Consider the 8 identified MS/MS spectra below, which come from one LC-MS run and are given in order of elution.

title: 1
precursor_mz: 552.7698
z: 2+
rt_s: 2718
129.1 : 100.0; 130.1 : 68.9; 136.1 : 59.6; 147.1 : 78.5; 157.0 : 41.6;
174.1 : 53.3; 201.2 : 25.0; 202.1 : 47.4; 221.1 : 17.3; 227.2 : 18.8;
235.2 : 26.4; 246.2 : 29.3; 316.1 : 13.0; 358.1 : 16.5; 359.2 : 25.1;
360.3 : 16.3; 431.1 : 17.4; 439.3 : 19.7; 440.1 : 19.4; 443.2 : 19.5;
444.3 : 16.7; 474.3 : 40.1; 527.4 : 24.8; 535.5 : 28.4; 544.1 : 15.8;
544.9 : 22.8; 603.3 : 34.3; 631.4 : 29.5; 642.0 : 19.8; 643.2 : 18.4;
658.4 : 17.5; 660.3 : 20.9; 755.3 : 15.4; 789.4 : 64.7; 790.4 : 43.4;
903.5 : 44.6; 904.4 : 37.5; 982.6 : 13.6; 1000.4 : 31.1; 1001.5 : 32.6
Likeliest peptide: NSNWEDLVK (0.99)
Molecular formula: C48H73N13O17 | Calculated monoisotopic mass: 1103.5247 Da
Matched peaks:
129.1 → y1-H2O
147.1 → y1
174.1 → a2
202.1 → b2
246.2 → y2
316.1 → b3
359.2 → y3
443.2 → y7-H2O²⁺
474.3 → y4
603.3 → y5
789.4 → y6
903.5 → y7

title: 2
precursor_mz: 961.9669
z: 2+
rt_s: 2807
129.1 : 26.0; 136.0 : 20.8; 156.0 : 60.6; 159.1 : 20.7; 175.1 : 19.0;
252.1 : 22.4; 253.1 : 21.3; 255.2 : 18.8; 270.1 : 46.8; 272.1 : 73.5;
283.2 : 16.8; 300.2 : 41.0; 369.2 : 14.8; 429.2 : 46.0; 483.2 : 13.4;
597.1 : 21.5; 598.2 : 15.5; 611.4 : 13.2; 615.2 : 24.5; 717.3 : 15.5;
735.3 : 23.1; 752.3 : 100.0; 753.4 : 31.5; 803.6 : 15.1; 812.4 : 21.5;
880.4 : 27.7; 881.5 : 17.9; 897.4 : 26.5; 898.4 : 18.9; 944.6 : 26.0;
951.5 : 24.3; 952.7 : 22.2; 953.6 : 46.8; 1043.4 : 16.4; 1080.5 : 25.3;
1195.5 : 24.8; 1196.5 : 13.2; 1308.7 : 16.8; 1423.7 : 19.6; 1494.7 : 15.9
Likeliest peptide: WLEADLDEAKPANTVNH (0.99)
Molecular formula: C84H127N23O29 | Calculated monoisotopic mass: 1921.9170 Da
Matched peaks:
156.0 → y1
252.1 → y2-H2O
270.1 → y2
272.1 → a2
300.2 → b2
369.2 → y3
429.2 → b3
483.2 → b4-NH3
597.1 → b5-H2O
615.2 → b5
735.3 → y7-NH3
752.3 → y7
753.4 → y7+i
803.6 → y15-H2O²⁺
812.4 → y15²⁺
880.4 → y8
881.5 → y8+i
951.5 → y9
1043.4 → b9
1080.5 → y10
1195.5 → y11
1196.5 → y11+i
1308.7 → y12
1423.7 → y13
1494.7 → y14

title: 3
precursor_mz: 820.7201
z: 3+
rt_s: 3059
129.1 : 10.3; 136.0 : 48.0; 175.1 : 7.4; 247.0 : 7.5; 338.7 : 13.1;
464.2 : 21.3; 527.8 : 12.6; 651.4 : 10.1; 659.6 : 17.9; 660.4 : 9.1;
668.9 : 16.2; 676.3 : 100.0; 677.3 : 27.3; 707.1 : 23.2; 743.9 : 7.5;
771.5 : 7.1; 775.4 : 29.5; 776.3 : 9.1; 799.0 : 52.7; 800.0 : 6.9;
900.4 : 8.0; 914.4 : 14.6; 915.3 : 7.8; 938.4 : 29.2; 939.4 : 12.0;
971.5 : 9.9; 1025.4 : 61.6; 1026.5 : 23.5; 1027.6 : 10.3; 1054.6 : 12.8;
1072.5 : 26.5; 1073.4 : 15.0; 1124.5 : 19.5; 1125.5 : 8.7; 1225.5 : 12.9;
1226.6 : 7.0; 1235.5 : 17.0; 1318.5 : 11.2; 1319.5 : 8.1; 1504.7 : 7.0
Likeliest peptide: ATIRDNQDGTYTVSYVPDMTGR (0.99)
Molecular formula: C103H162N30O38S | Calculated monoisotopic mass: 2459.1387 Da
Matched peaks:
136.0 → imm. Y
175.1 → y1
338.7 → y6²⁺
464.2 → y4
527.8 → b10-H2O²⁺
668.9 → b12²⁺
676.3 → y6
677.3 → y6+i
775.4 → y7
776.3 → y7+i
914.4 → b8
915.3 → b8+i
938.4 → y8
939.4 → y8+i
971.5 → b9
1025.4 → y9
1026.5 → y9+i
1072.5 → b10
1073.4 → b10+i
1124.5 → y10
1125.5 → y10+i
1225.5 → y11
1226.6 → y11+i
1235.5 → b11
1504.7 → b14-H2O

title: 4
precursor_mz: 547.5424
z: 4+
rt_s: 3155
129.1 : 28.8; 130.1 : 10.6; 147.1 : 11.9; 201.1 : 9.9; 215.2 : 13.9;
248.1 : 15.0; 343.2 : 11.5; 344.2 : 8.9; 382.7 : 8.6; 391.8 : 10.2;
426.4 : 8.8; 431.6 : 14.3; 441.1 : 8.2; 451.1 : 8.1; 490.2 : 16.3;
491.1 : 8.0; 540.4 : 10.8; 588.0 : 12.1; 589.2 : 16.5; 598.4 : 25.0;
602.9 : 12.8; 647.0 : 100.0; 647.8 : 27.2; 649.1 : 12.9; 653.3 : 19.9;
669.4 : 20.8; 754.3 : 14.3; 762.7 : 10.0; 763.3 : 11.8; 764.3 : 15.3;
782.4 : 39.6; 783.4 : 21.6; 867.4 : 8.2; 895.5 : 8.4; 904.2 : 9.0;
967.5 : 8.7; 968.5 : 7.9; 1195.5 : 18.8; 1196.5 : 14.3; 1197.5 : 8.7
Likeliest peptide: IEGRPGATLPPMDFSKLETK (0.99)
Molecular formula: C97H159N25O30S | Calculated monoisotopic mass: 2186.1405 Da
Matched peaks:
129.1 → y1-H2O
147.1 → y1
215.2 → a2
248.1 → y2
391.8 → b8²⁺
431.6 → y11³⁺
490.2 → y4
598.4 → y10²⁺
647.0 → y11²⁺
649.1 → y18³⁺
754.3 → a8 or y13²⁺
764.3 → b8-H2O
782.4 → b8
783.4 → b8+i
867.4 → a9
895.5 → b9
967.5 → y8
1195.5 → y10
1196.5 → y10+i

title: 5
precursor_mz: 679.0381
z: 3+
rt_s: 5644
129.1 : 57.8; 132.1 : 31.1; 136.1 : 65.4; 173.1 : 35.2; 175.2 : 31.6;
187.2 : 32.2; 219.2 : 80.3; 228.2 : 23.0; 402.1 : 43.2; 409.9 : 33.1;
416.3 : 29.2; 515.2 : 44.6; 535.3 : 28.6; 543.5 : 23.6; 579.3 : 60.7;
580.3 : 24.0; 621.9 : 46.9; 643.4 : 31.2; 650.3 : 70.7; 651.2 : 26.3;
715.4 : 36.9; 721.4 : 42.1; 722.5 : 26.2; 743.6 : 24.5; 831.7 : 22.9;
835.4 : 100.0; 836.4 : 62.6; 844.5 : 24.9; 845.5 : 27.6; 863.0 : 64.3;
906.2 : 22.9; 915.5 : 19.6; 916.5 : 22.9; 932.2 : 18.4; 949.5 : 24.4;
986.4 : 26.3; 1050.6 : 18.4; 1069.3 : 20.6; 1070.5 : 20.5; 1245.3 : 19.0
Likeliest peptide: MSLKEALAAATINAAYALGR (0.99)
Molecular formula: C89H151N25O27S | Calculated monoisotopic mass: 2034.0932 Da
Matched peaks:
136.1 → imm. Y
173.1 → y3²⁺
175.2 → y1
219.2 → b2
416.3 → y4
535.3 → b11-H2O²⁺
579.3 → y5
580.3 → y5+i
650.3 → y6
651.2 → y6+i
721.4 → y7
835.4 → y8
836.4 → y8+i
844.5 → b8
915.5 → b9
986.4 → b10
1070.5 → b11-NH3

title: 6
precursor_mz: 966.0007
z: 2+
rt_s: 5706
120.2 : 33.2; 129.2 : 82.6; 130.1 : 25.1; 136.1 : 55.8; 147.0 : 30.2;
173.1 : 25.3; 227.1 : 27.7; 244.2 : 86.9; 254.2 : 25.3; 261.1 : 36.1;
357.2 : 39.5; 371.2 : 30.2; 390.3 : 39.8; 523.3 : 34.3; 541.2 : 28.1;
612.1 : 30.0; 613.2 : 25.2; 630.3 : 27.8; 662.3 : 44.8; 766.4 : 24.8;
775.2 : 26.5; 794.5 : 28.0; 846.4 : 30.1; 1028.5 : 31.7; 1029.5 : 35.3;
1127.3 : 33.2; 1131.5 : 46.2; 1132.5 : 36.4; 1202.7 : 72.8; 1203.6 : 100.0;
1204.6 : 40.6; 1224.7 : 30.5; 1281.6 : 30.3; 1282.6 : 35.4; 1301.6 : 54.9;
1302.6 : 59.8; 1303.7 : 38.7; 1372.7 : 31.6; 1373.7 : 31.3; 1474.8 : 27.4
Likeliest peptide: ASLGETAVACDFGPLAALPK (0.99)
Molecular formula: C86H139N21O27S | Calculated monoisotopic mass: 1929.9870 Da
Matched peaks:
147.0 → y1
227.1 → y2-NH3
244.2 → y2 or a3
254.2 → b3-H2O
357.2 → y3
541.2 → b6-H2O
630.3 → b7
766.4 → y8
1028.5 → y10
1131.5 → y11
1132.5 → y11+i
1202.7 → y12
1301.6 → y13
1372.7 → y14
1373.7 → y14+i

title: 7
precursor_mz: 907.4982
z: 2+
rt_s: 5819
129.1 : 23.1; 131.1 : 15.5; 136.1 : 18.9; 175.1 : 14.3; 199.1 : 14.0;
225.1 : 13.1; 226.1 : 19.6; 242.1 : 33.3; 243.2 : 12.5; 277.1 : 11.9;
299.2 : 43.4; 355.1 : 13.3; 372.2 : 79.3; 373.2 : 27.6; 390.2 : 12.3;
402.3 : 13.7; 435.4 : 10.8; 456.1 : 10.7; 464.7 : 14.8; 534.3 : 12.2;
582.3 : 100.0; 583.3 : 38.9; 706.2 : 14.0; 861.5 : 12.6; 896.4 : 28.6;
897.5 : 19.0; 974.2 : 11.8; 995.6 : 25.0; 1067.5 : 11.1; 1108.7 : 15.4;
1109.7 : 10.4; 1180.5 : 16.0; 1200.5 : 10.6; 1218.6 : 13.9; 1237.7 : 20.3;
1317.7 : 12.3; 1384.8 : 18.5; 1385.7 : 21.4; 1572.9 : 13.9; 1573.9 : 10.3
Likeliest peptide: IQGMFELVNSIPLPQK (0.99)
Molecular formula: C83H136N20O23S | Calculated monoisotopic mass: 1812.9808 Da
Matched peaks:
129.1 → y1-H2O
225.1 → b2-NH3
242.1 → b2
299.2 → b3
355.1 → y3-NH3
372.2 → y3
373.2 → y3+i
582.3 → y5
583.3 → y5+i
706.2 → b6
896.4 → y8
897.5 → y8+i
995.6 → y9
1108.7 → y10
1109.7 → y10+i
1237.7 → y11
1384.8 → y12
1572.9 → y14
1573.9 → y14+i

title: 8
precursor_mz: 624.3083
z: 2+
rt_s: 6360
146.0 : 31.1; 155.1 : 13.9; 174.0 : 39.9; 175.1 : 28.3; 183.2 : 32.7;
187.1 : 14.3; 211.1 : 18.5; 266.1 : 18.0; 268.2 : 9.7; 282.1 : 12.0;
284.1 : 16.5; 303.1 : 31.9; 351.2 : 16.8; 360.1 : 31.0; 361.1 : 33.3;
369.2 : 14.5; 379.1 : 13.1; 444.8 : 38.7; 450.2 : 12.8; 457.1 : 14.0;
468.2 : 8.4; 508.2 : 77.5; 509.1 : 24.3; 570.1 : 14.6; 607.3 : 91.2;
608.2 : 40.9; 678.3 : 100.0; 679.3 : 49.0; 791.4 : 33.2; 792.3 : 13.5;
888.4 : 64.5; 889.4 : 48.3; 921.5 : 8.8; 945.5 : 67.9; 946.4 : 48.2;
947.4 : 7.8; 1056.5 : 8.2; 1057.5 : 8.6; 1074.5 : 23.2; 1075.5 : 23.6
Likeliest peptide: [Acetyl]-MEGPLAVFGER (0.99)
Molecular formula: C55H86N14O17S | Calculated monoisotopic mass: 1246.6016 Da
Matched peaks:
146.0 → a1
174.0 → b1
175.1 → y1
303.1 → b2
360.1 → b3
361.1 → y3
444.8 → y8²⁺
457.1 → b4
508.2 → y4
509.1 → y4+i
570.1 → b5
607.3 → y5
608.2 → y5+i
678.3 → y6
679.3 → y6+i
791.4 → y7
792.3 → y7+i
888.4 → y8
945.5 → y9
946.4 → y9+i
1056.5 → y10-H2O
1057.5 → y10-NH3
1074.5 → y10

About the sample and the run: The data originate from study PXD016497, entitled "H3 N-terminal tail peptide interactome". The sample was obtained from Xenopus laevis. Experimental condition: material: egg extract; extract: biotinylated H3.3 N-terminal tail peptide pull-down, streptavidin beads. Cleavage enzyme: trypsin. The instrument in this experiment was Orbitrap Fusion; ions were fragmented by HCD. MS2 resolution: low (0.5 m/z tolerance).